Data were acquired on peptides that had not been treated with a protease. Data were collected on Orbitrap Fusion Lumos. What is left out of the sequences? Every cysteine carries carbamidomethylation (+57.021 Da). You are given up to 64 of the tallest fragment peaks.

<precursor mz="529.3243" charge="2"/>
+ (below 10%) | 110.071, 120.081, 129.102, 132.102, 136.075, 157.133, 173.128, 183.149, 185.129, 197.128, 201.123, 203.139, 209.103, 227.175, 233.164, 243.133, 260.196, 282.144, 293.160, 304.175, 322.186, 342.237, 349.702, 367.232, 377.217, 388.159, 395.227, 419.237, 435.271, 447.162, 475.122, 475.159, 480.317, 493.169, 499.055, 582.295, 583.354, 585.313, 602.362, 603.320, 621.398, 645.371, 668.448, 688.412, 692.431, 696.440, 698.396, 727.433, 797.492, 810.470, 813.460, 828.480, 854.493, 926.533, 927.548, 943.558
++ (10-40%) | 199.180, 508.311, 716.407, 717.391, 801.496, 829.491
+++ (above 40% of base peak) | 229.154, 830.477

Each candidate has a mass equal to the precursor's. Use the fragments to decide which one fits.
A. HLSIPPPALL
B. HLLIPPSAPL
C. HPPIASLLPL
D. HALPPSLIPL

HALPPSLIPL, candidate D. Count the b and y ions that match: 4 for A, 4 for B, 7 for C and 10 for D.

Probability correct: 99%
Ion assignments:
132.10	y(1) +L
229.15	y(2) +P
342.24	y(3) +I
209.10	b(2) +HA
322.19	b(3) +L
419.24	b(4) +P
603.32	b(6) +PS
716.41	b(7) +L
829.49	b(8) +I
926.53	b(9) +P
621.40	y(6)-H2O
304.18	b(3)-H2O
585.31	b(6)-H2O
293.16	b(6)-H2O^2
698.40	b(7)-H2O
349.70	b(7)-H2O^2
688.41	a(7)
801.50	a(8)
157.13	int(AL-CO)
173.13	int(SL-CO)
185.13	int(AL)
199.18	int(LI-CO)
201.12	int(SL)
227.18	int(LI)
282.14	int(PPS)
395.23	int(LPPS)
508.31	int(PPSLI)
110.07	immonium H